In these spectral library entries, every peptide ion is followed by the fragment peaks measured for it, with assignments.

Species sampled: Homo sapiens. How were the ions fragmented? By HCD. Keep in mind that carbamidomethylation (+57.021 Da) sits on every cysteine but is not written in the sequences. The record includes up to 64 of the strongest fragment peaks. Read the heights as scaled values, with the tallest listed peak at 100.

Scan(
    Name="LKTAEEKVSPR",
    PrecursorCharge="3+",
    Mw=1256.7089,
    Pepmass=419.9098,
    peak_list=[(100.479, 2.3), (101.070, 2.3), (129.102, 100.0), (131.967, 2.0), (145.097, 10.9, "internal-TA-CO"), (155.247, 2.1), (165.499, 2.2), (173.092, 11.5, "internal-TA"), (173.108, 2.0), (175.119, 6.0, "y1"), (201.268, 1.9), (210.103, 2.2), (220.692, 2.3), (240.134, 5.0), (242.187, 3.5, "b2"), (247.926, 6.0), (253.988, 3.8), (265.937, 11.8), (272.169, 4.1, "y2"), (279.878, 4.1), (281.982, 7.6), (292.039, 17.4), (293.688, 2.9, "y5²⁺"), (302.137, 4.6), (307.962, 5.2), (321.130, 2.4), (323.890, 3.8), (329.899, 2.8), (330.140, 2.9), (331.895, 25.2), (341.911, 5.1), (349.202, 3.9, "y6-H2O²⁺"), (358.201, 3.6, "y6²⁺"), (359.203, 23.9, "y3"), (359.893, 10.0), (376.539, 4.0), (382.541, 2.5), (385.884, 2.2), (413.722, 5.2, "y7-H2O²⁺"), (413.907, 2.9, "prec-H2O³⁺"), (458.278, 22.0, "y4"), (458.750, 2.7), (459.274, 6.2), (499.766, 7.4, "y9-H2O²⁺"), (500.278, 3.5), (508.771, 45.6, "y9²⁺"), (563.821, 3.3, "y10-H2O²⁺"), (564.313, 4.3, "y10-NH3²⁺"), (572.818, 27.8, "y10²⁺"), (586.365, 11.8, "y5"), (612.257, 2.3), (715.413, 15.4, "y6"), (722.628, 2.8), (844.445, 14.9, "y7"), (915.483, 5.0, "y8"), (948.120, 5.8), (1016.543, 5.9, "y9"), (1046.870, 4.0), (1218.803, 3.7), (1252.152, 2.6), (1267.586, 2.4)]
)
Estimated probability: 99%

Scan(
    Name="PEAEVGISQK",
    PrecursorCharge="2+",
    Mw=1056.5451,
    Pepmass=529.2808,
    peak_list=[(129.103, 9.9, "y1-H2O"), (130.086, 1.4, "y1-NH3"), (132.381, 1.3), (136.076, 1.0), (147.113, 8.1, "y1"), (199.108, 35.0, "a2"), (201.087, 1.1, "internal-EA"), (216.098, 1.2, "internal-SQ"), (227.103, 66.7, "b2"), (258.145, 1.9, "y2-NH3"), (275.172, 4.8, "y2"), (298.141, 19.0, "b3"), (308.973, 1.0), (311.259, 1.8), (327.166, 1.0), (345.178, 1.0, "y3-NH3"), (362.204, 18.5, "y3"), (399.188, 3.1, "a4"), (409.174, 1.0, "b4-H2O"), (427.183, 20.4, "b4"), (429.236, 1.2), (436.218, 1.3), (469.713, 1.1), (470.261, 1.3), (475.288, 3.4, "y4"), (477.767, 1.5), (480.753, 1.2, "y9²⁺"), (498.261, 1.7), (506.208, 1.0), (520.276, 15.6, "prec-H2O²⁺"), (526.251, 11.9, "b5"), (532.310, 31.4, "y5"), (583.273, 5.3, "b6"), (631.378, 26.3, "y6"), (668.365, 1.8, "a7"), (696.357, 7.8, "b7"), (760.420, 19.2, "y7"), (783.398, 1.2), (800.428, 1.3), (831.458, 100.0, "y8"), (857.466, 1.2), (894.451, 1.0), (911.444, 1.6, "b9"), (942.488, 3.1, "y9-H2O"), (960.500, 38.0, "y9")]
)
Estimated probability: 99%

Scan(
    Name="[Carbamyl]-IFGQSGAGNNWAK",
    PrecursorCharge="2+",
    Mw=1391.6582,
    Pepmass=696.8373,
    peak_list=[(97.525, 1.5), (101.071, 6.6, "imm. Q"), (110.071, 2.5), (120.081, 10.1, "imm. F"), (129.102, 100.0, "a1"), (130.086, 3.1, "y1-NH3"), (137.400, 1.6), (147.112, 1.9, "y1"), (182.934, 1.7), (205.097, 1.9, "internal-FG"), (218.150, 2.5, "y2"), (231.149, 6.6), (276.170, 63.1, "a2"), (276.197, 3.1), (304.166, 16.4, "b2"), (316.167, 1.7), (361.185, 11.3, "b3"), (378.214, 6.3), (404.228, 2.2, "y3"), (507.738, 1.9, "y10-H2O²⁺"), (518.272, 3.8, "y4"), (689.333, 9.0, "y6"), (723.930, 2.2), (733.824, 3.1), (760.363, 2.8, "y7"), (817.397, 20.2, "y8"), (887.170, 2.2), (904.428, 27.0, "y9"), (977.444, 2.6), (1015.455, 2.9, "y10-NH3"), (1032.482, 2.9, "y10"), (1072.473, 8.0, "y11-NH3"), (1089.505, 47.7, "y11"), (1140.793, 2.1), (1236.579, 18.2, "y12")]
)
Estimated probability: 99%

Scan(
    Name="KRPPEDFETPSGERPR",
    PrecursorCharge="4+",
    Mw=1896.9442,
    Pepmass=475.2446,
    peak_list=[(120.081, 43.5, "imm. F"), (131.082, 6.7), (159.076, 5.7), (185.105, 11.9), (209.129, 6.8), (217.648, 22.6), (235.108, 13.2), (249.124, 6.8, "internal-FE-CO"), (266.813, 10.8, "y7³⁺"), (268.177, 39.0, "b2-NH3"), (272.172, 8.3, "y2"), (277.118, 7.5, "internal-FE"), (282.171, 13.5), (285.205, 5.6, "b2"), (296.166, 20.8, "b5-NH3²⁺"), (304.680, 6.4, "b5²⁺"), (351.185, 7.1, "y6²⁺"), (353.680, 46.7, "b6-NH3²⁺"), (362.193, 11.8, "b6²⁺"), (365.230, 6.2, "b3-NH3"), (391.201, 14.3, "y7-NH3²⁺"), (399.715, 100.0, "y7²⁺"), (413.217, 7.0), (421.729, 10.2), (427.213, 10.5, "b7-NH3²⁺"), (428.224, 27.9), (435.728, 6.8, "b7²⁺"), (439.183, 15.3, "internal-PPED"), (441.728, 5.2, "y8-NH3²⁺"), (450.239, 93.1, "y8²⁺"), (466.484, 13.9), (466.735, 16.8), (470.988, 42.6, "prec-NH3⁴⁺"), (471.238, 46.1, "prec-NH3⁴⁺+i"), (480.257, 6.2, "internal-RPPE"), (491.734, 9.8, "b8-NH3²⁺"), (500.245, 8.6, "b8²⁺"), (505.755, 30.4, "y9-H2O²⁺"), (506.571, 5.8), (514.760, 78.9, "y9²⁺"), (532.588, 7.2), (538.591, 26.0, "y14³⁺"), (579.292, 6.5, "y10-H2O²⁺"), (584.617, 5.6), (584.958, 7.8), (588.294, 59.8, "y10²⁺"), (590.625, 22.0, "y15³⁺"), (590.959, 27.7, "y15³⁺+i"), (595.286, 14.1), (597.312, 7.0, "y5-NH3"), (608.350, 6.6, "b5"), (645.808, 42.0, "y11²⁺"), (684.348, 9.4, "y6-NH3"), (690.333, 6.9), (691.336, 10.8), (706.353, 39.7, "b6-NH3"), (710.330, 6.4, "y12²⁺"), (723.379, 16.8, "b6"), (758.854, 5.9, "y13²⁺"), (759.355, 9.5, "y13²⁺+i"), (781.398, 9.9, "y7-NH3"), (790.401, 14.2), (798.427, 9.7, "y7"), (853.429, 9.0, "b7-NH3")]
)
Estimated probability: 99%